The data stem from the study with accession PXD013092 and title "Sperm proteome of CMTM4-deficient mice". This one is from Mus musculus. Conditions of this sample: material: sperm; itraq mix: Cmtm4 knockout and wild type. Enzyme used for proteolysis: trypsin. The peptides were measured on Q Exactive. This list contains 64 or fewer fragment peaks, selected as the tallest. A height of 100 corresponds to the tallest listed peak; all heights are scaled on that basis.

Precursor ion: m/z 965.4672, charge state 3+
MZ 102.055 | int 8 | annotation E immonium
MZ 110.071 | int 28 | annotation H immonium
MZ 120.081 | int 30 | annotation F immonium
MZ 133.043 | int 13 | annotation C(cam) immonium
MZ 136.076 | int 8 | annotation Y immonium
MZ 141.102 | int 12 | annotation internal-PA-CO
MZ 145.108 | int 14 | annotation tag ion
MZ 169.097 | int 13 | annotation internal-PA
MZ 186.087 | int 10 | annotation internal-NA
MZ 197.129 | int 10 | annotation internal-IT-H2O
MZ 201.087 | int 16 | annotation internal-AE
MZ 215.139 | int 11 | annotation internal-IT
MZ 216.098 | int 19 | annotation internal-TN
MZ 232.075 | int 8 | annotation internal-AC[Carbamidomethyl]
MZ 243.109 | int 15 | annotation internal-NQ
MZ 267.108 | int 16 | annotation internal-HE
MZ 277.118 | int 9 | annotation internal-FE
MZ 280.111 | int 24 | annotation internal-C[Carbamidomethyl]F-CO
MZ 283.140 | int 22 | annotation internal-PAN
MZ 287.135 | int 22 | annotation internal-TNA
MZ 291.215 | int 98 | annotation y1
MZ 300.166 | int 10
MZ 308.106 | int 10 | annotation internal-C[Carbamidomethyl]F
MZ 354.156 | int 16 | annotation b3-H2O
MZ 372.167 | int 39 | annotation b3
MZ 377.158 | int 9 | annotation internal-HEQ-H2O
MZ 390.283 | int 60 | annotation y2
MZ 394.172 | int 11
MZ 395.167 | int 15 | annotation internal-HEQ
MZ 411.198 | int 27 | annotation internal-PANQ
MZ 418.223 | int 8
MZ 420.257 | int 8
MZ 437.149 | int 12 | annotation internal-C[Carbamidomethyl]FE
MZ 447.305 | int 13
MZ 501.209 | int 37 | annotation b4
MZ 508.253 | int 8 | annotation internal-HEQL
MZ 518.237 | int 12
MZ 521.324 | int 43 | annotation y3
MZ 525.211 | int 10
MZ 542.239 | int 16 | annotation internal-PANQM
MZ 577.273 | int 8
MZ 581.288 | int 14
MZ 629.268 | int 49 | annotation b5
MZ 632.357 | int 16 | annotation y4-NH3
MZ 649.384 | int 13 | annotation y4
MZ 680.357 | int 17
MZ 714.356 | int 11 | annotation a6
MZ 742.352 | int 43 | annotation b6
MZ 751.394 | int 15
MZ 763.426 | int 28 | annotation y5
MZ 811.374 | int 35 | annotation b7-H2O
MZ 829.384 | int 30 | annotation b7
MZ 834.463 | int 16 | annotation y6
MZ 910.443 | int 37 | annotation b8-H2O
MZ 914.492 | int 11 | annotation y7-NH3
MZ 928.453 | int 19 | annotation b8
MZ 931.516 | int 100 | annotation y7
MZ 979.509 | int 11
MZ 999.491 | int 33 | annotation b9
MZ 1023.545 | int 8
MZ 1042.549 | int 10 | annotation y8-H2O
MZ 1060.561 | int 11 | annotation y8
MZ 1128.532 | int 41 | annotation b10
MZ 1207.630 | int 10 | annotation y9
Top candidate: AYHEQLSVAEITNAC[Carbamidomethyl]FEPANQMVK[iTRAQ4plex] (99%)
Elemental formula: C123[13C]3H196N33[15N]O40S2; Error: -2.2 ppm; Bond coverage: 17 of 23; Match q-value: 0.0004; Neutral mass: 2893.380 Da